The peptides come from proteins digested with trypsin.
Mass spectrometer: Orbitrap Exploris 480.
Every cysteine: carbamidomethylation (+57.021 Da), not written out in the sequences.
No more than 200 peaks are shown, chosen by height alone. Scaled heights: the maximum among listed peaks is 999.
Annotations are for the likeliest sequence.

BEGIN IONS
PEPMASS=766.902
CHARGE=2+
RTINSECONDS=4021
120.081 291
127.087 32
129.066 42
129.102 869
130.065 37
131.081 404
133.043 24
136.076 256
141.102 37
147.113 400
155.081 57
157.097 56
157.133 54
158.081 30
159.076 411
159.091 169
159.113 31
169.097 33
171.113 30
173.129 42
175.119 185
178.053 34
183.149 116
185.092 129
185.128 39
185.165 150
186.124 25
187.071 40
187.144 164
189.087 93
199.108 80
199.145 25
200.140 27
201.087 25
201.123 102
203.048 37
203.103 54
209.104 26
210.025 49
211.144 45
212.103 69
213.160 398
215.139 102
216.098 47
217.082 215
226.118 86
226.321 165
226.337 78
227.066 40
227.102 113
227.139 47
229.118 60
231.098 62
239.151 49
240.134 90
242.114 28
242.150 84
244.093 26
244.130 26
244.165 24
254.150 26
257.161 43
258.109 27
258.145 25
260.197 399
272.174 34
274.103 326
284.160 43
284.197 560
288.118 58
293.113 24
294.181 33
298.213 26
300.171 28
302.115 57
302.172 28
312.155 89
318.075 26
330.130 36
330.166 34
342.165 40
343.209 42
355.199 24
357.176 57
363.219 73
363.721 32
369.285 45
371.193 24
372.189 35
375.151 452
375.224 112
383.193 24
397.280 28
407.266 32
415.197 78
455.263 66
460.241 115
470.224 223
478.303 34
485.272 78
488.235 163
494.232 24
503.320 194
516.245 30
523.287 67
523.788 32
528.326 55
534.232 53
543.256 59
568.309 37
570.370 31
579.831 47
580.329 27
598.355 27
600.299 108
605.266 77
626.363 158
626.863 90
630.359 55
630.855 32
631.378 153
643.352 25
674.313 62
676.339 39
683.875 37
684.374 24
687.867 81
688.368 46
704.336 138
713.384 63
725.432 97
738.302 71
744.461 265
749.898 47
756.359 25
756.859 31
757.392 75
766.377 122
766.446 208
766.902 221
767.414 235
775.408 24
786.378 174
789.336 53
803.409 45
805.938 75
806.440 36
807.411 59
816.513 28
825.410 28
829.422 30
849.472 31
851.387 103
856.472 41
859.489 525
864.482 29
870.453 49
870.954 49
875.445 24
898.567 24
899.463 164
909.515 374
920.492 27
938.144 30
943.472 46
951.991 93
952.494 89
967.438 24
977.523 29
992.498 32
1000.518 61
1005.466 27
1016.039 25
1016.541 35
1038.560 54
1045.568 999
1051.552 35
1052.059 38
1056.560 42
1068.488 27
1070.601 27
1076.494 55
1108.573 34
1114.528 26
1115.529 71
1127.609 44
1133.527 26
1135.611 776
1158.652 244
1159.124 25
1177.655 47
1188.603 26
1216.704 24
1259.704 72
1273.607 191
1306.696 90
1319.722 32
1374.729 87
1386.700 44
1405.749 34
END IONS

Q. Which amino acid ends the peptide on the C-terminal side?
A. The residue is lysine (K).

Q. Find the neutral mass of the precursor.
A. 1531.789 Da, where the mass equals 2 times (m/z − 1.00728).

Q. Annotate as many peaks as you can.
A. y1 +K = 147.113, y2 +L = 260.197, y3 +D = 375.224, y4 +K = 503.320, y5 +Q = 631.378, y6 +I = 744.461, y7 +D = 859.489, y8 +W = 1045.568, y8^2+ = 523.287, y9 +L = 1158.652, y9^2+ = 579.831, y10 +T = 1259.704, y10^2+ = 630.359, y11 +D = 1374.729, y11^2+ = 687.867, b2 +SA = 159.076, b3 +D = 274.103, b4 +T = 375.151, b5 +L = 488.235, b6 +W = 674.313, b7 +D = 789.336, b11 = 1273.607, b12 +L = 1386.700, y1-H2O = 129.102, b5-H2O = 470.224, a2 = 131.081, a5 = 460.241, precursor^2+ = 766.902, int(AD) = 187.071, int(TL-CO) = 187.144, int(DT-CO) = 189.087, int(DI-CO) = 201.123, int(TL) = 215.139, int(DT) = 217.082, int(DI) = 229.118, int(IQ) = 242.150, int(KD) = 244.130, int(QK) = 257.161, int(LW-CO) = 272.174, int(ADT) = 288.118, int(LW) = 300.171, int(WD) = 302.115, int(DTL-H2O) = 312.155, int(DTL) = 330.166, int(DIQ) = 357.176, int(QKD) = 372.189, int(LWD) = 415.197, int(DIQK) = 485.272, int(DTLW) = 516.245, int(WDIQ) = 543.256, immonium W = 159.091, y8^2+ iso1 = 523.788, y9^2+ iso1 = 580.329, y10^2+ iso1 = 630.855, y11^2+ iso1 = 688.368

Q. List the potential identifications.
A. SADTLWDIQKDLK [99%]
Further peaks fit a co-eluting peptide: VLALPEPSPAAPTLR (2+), giving y1 = 175.119, b2 = 213.160, b3 = 284.197, b4 = 397.280, y7 = 725.432, y9 = 909.515, y10 = 1038.560, y11 = 1135.611